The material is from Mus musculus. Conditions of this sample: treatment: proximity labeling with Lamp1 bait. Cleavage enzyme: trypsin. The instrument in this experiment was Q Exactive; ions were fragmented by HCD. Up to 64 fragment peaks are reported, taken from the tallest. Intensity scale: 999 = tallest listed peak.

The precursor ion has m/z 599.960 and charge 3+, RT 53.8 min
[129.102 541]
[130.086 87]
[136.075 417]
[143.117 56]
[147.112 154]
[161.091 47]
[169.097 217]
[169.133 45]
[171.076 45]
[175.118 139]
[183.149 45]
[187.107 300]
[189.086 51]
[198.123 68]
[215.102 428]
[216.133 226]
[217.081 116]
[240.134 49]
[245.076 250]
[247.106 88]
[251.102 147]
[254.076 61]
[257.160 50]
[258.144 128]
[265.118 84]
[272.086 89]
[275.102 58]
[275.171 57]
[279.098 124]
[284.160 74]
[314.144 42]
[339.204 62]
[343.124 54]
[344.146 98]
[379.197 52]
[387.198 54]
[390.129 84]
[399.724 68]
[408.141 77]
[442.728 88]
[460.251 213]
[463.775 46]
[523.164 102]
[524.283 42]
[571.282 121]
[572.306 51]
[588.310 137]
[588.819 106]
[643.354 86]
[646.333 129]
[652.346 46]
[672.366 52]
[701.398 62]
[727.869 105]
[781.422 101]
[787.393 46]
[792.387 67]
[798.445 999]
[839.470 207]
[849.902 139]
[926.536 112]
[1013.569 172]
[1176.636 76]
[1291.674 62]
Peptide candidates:
#1 VDEYDYSKPIQGQQK, probability 99%
PTMs: none; Molecular formula: C79H120N20O28; Intensity explained: 78%; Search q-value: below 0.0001; Measured neutral mass: 1796.858 Da; Order taken from the database: G12-Q13
Labelled peaks: 129.102 y1-H2O | 130.086 y1-NH3 | 136.075 immonium Y | 147.112 y1 | 187.107 a2 | 198.123 internal SK-H2O | 215.102 b2 | 216.133 internal SK | 217.081 internal DE-CO | 245.076 internal DE | 251.102 internal YS | 257.160 y2-H2O | 258.144 y2-NH3 | 275.171 y2 | 279.098 internal YD | 314.144 internal QGQ | 339.204 internal PIQ | 344.146 b3 | 379.197 internal YSK | 390.129 internal DEY-H2O | 399.724 y7++ | 408.141 internal DEY | 460.251 y4 | 463.775 y8++ | 523.164 internal DEYD | 524.283 internal PIQGQ | 571.282 y5-NH3 | 588.310 y5 | 588.819 y10++ | 646.333 y11++ | 701.398 y6 | 727.869 y12++ | 781.422 y7-NH3 | 792.387 y13++ | 798.445 y7 | 849.902 y14++ | 926.536 y8 | 1013.569 y9 | 1176.636 y10 | 1291.674 y11